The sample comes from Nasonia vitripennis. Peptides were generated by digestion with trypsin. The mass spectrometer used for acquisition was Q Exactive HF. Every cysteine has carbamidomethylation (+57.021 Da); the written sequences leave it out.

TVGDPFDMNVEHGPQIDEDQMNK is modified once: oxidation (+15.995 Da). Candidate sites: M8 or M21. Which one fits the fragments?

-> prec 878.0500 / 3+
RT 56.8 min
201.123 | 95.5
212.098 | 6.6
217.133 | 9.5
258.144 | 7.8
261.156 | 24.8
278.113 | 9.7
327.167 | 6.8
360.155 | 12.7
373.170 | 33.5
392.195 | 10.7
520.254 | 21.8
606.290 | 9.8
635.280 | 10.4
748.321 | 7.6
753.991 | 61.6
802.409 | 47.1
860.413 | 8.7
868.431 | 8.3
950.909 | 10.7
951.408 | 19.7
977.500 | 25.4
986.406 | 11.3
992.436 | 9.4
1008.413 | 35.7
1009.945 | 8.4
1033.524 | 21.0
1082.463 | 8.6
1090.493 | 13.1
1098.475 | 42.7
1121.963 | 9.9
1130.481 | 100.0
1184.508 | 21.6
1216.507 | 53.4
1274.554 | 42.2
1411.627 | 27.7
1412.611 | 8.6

The modification is placed on M8, which gives TVGDPFDM[+15.9949]NVEHGPQIDEDQMNK. Looking at y4 at 520.254, y11 at 1274.554 and y12 at 1411.627, the match is with M8, not with M21.

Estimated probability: 99%
Matched peaks:
mz,ion
201.123,b2
258.144,b3
261.156,y2
360.155,internal-DPF
373.170,b4
392.195,y3
520.254,y4
635.280,y5
950.909,y16++
951.408,y16++ iso1
992.436,y8
1008.413,y17++
1121.963,y19-NH3++
1130.481,y19++
1184.508,y21-CH4SO++
1216.507,y21++
1274.554,y11
1411.627,y12